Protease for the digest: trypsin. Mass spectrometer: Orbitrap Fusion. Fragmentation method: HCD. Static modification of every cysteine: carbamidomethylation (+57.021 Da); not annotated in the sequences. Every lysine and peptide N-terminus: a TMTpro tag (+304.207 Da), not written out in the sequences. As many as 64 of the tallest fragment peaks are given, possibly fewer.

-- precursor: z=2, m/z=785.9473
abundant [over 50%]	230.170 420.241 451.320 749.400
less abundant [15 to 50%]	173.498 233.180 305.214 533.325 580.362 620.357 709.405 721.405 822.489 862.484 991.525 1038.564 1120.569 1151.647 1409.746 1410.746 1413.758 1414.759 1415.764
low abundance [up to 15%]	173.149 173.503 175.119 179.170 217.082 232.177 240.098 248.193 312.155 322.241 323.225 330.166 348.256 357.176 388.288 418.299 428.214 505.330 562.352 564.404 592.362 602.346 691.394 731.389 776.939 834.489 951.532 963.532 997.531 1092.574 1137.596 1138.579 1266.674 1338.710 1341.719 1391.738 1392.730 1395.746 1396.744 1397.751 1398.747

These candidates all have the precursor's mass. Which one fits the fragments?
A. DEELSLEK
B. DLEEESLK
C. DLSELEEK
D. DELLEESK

C.

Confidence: very high
What each peak is: 217.082 -> internal-SE | 305.214 -> intact tag | 312.155 -> internal-LSE-H2O | 330.166 -> internal-LSE | 420.241 -> b1 | 451.320 -> y1 | 505.330 -> a2 | 533.325 -> b2 | 562.352 -> y2-H2O | 580.362 -> y2 | 592.362 -> a3 | 602.346 -> b3-H2O | 620.357 -> b3 | 691.394 -> y3-H2O | 709.405 -> y3 | 721.405 -> a4 | 731.389 -> b4-H2O | 749.400 -> b4 | 776.939 -> parent-H2O++ | 822.489 -> y4 | 834.489 -> a5 | 862.484 -> b5 | 951.532 -> y5 | 963.532 -> a6 | 991.525 -> b6 | 1038.564 -> y6 | 1092.574 -> a7 | 1120.569 -> b7 | 1151.647 -> y7